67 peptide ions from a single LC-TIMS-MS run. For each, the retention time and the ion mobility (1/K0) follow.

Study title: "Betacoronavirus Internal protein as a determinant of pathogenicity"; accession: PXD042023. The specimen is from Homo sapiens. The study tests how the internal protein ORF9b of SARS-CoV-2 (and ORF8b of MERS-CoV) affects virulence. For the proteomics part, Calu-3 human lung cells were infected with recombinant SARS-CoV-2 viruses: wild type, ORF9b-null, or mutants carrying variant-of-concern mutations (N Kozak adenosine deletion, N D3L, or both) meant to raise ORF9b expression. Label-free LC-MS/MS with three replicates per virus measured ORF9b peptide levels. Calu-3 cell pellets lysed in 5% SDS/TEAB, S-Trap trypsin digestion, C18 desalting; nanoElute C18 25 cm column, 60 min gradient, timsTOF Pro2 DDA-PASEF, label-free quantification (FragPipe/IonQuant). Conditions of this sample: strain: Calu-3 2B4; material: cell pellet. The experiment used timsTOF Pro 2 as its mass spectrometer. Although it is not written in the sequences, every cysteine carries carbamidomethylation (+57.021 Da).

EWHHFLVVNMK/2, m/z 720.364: 32.0 min, 1/K0 1.026
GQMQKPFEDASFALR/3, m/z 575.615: 35.2 min, 1/K0 0.868
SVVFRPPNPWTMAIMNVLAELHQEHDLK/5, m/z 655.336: 53.7 min, 1/K0 0.936
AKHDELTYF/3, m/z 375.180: 25.1 min, 1/K0 0.677
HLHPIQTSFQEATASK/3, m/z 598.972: 21.5 min, 1/K0 0.808
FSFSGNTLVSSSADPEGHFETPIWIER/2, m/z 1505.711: 48.0 min, 1/K0 1.416
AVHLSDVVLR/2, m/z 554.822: 28.5 min, 1/K0 0.900
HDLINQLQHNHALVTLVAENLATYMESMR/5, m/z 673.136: 53.8 min, 1/K0 0.957
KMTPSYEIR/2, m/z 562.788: 16.9 min, 1/K0 0.873
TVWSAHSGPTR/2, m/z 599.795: 13.3 min, 1/K0 0.894
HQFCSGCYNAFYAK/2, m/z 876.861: 25.5 min, 1/K0 1.090
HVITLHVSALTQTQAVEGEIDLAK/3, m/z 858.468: 40.9 min, 1/K0 1.023
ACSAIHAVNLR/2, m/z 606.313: 18.8 min, 1/K0 0.938
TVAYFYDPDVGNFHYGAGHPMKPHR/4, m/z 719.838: 32.1 min, 1/K0 0.990
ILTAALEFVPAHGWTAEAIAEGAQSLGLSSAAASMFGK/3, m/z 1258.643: 56.4 min, 1/K0 1.190
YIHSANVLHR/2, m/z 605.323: 13.0 min, 1/K0 0.941
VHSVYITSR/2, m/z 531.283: 13.4 min, 1/K0 0.860
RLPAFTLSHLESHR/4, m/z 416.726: 26.4 min, 1/K0 0.729
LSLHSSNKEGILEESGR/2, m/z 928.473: 43.4 min, 1/K0 1.153
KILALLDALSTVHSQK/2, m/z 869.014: 41.3 min, 1/K0 1.215
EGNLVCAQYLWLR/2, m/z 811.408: 45.5 min, 1/K0 1.066
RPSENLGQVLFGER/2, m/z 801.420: 35.9 min, 1/K0 1.046
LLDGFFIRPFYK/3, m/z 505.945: 47.3 min, 1/K0 0.853
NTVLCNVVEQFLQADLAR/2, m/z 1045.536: 56.4 min, 1/K0 1.229
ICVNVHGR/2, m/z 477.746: 12.2 min, 1/K0 0.790
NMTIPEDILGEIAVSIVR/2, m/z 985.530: 58.3 min, 1/K0 1.153
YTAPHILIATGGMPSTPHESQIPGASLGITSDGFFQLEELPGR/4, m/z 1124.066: 50.6 min, 1/K0 1.141
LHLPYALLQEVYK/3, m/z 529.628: 45.2 min, 1/K0 0.843
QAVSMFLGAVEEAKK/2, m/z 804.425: 38.0 min, 1/K0 1.128
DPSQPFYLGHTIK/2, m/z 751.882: 32.8 min, 1/K0 1.042
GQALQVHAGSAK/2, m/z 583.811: 10.1 min, 1/K0 0.902
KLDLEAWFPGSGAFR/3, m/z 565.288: 47.3 min, 1/K0 0.866
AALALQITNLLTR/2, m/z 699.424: 49.8 min, 1/K0 1.004
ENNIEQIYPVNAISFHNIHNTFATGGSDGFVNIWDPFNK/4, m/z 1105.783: 52.6 min, 1/K0 1.154
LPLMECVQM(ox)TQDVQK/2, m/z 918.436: 35.4 min, 1/K0 1.116
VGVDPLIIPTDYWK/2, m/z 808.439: 50.1 min, 1/K0 1.065
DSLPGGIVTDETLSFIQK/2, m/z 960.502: 49.9 min, 1/K0 1.160
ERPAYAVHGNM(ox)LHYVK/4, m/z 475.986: 16.6 min, 1/K0 0.776
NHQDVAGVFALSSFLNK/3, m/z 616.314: 46.2 min, 1/K0 0.928
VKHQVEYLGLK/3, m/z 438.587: 17.4 min, 1/K0 0.803
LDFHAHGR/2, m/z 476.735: 9.8 min, 1/K0 0.807
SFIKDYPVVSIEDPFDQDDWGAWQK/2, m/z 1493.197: 51.2 min, 1/K0 1.407
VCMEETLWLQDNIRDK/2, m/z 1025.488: 39.7 min, 1/K0 1.242
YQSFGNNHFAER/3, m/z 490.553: 18.7 min, 1/K0 0.786
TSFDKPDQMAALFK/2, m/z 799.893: 38.3 min, 1/K0 1.075
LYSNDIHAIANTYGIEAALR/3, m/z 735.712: 42.9 min, 1/K0 1.031
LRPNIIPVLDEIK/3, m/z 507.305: 42.9 min, 1/K0 0.760
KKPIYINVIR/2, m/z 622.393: 20.2 min, 1/K0 0.925
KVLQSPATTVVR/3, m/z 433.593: 19.2 min, 1/K0 0.772
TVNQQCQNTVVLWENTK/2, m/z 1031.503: 33.8 min, 1/K0 1.162
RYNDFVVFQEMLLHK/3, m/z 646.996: 44.6 min, 1/K0 0.896
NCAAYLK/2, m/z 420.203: 12.4 min, 1/K0 0.780
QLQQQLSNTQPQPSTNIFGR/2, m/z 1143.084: 36.2 min, 1/K0 1.254
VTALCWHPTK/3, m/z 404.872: 23.0 min, 1/K0 0.742
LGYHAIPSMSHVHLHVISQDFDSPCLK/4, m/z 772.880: 37.8 min, 1/K0 0.967
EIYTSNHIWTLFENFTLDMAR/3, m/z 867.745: 55.5 min, 1/K0 0.962
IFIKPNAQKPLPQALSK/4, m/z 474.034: 27.9 min, 1/K0 0.856
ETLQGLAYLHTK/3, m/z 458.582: 31.0 min, 1/K0 0.788
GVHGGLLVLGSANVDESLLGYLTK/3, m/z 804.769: 51.9 min, 1/K0 0.983
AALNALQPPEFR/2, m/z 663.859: 38.4 min, 1/K0 0.964
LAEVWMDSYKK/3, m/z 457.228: 29.2 min, 1/K0 0.757
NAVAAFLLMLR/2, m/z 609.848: 53.5 min, 1/K0 0.958
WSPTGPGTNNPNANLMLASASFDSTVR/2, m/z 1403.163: 45.4 min, 1/K0 1.364
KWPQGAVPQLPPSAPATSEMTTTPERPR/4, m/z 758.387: 36.0 min, 1/K0 1.038
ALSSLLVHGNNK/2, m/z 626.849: 22.6 min, 1/K0 0.964
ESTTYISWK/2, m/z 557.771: 29.0 min, 1/K0 0.867
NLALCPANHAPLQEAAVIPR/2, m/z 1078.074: 38.3 min, 1/K0 1.230